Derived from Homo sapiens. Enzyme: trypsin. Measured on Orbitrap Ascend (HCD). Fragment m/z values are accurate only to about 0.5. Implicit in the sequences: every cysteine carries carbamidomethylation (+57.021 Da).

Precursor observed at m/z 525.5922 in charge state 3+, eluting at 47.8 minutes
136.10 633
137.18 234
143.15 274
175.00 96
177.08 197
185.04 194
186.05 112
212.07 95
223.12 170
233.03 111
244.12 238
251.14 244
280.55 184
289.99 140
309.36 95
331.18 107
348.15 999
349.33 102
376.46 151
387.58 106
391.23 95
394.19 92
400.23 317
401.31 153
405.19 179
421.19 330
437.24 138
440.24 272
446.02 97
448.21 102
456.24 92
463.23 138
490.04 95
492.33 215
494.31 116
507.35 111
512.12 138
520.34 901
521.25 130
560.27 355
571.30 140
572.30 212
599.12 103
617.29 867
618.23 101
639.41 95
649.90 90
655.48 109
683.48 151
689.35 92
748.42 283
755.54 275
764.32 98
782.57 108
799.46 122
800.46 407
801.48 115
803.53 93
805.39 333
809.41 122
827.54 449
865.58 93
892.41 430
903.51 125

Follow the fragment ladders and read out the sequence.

The precursor appears at m/z 525.5922 with charge 3+; its neutral mass is 1573.755 Da.

y fragments, read from the C-terminus, starting with one water and one proton (19.018):
y? 185.04: +166.02 = a stretch that the mass alone does not identify
y? 348.15: +163.11 = Y
y? 463.23: +115.08 = D
y? 560.27: +97.04 = P
y? 617.29: +57.02 = G
y? 748.42: +131.13 = M
y? 805.39: +56.97 = G
y? 892.41: +87.02 = S
From the final y ion to the full peptide (MH+): 682.35 = a stretch that the mass alone does not identify

Here is the b series, read from the N-terminus and starting from a proton (1.007):
b2 251.14: +250.13 = a gap that fits H + L/I, or S + Y (order open)
b4 421.19: +170.05 = a gap that fits A + V, or G + L/I (order open)
b5 520.34: +99.15 = V
b6 683.48: +163.14 = Y
b8 827.54: +144.06 = a gap that fits G + S (order open)

Sequence with mass gaps: [250.13][170.05]VYSGMGPDY[166.02].

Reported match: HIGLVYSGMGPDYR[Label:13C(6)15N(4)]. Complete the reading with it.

250.13 Da is HI, whose residues add up to 250.143.
170.05 Da is GL, whose residues add up to 170.106.
166.02 Da is R[Label:13C(6)15N(4)], whose residues add up to 166.109.
The peptide's calculated mass is 1573.759 Da.

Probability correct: 99%
Peaks accounted for:
m/z 348.15: y2
m/z 520.34: b5
m/z 617.29: y5
m/z 136.10: immonium Y
m/z 827.54: b8
m/z 892.41: y8
m/z 560.27: y4
m/z 805.39: y7
m/z 421.19: b4
m/z 748.42: y6
m/z 251.14: b2
m/z 492.33: a5
m/z 185.04: y1
m/z 223.12: a2
m/z 683.48: b6
m/z 463.23: y3
m/z 521.25: b5 iso1
m/z 809.41: b8-H2O
m/z 331.18: y2-NH3
m/z 618.23: y5 iso1